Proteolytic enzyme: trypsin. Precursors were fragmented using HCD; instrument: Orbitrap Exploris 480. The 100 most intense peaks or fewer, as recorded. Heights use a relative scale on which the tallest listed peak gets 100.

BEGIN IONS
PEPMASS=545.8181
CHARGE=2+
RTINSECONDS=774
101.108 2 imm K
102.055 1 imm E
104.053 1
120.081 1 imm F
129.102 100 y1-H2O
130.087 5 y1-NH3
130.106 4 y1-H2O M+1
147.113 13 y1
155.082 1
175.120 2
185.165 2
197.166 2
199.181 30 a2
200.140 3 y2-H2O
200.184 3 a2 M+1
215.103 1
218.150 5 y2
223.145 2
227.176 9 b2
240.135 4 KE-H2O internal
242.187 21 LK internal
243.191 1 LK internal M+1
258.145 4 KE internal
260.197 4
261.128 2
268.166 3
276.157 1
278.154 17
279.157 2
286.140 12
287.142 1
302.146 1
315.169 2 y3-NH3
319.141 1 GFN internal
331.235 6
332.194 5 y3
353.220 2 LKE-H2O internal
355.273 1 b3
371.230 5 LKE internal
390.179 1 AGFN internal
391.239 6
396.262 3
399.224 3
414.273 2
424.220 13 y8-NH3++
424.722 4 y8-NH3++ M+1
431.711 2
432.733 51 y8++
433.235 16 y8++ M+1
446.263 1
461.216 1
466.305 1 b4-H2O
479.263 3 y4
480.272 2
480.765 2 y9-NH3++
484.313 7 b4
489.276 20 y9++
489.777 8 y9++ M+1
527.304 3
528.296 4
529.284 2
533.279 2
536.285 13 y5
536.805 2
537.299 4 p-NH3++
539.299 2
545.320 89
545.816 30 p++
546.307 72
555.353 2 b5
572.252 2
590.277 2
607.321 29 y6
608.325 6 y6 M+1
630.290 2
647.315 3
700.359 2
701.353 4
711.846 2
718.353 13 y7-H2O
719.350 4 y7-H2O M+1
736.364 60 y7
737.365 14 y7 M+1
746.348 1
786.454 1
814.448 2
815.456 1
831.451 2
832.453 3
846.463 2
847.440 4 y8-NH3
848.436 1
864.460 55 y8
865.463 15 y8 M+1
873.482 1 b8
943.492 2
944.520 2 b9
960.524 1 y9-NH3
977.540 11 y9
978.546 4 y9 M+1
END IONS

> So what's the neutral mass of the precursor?
The value is 1089.622 Da, the product of (m/z − 1.00728) and 2.

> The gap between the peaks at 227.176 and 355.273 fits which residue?
The spacing comes out at 128.097. That corresponds to lysine (K), residue mass 128.095.

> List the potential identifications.
ILKEAGFNAK 0.99

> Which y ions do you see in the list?
y1, y2, y3, y4, y5, y6, y7, y8 and y9.

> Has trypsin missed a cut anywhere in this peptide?
Missed sites: 1, after K3.

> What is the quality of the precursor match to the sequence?
Referenced to the computed m/z of 545.8164, the error is +3.1 ppm.

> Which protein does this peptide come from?
LL-diaminopimelate aminotransferase (dapL, Q6LX26, Methanococcus maripaludis), residues 319 to 328.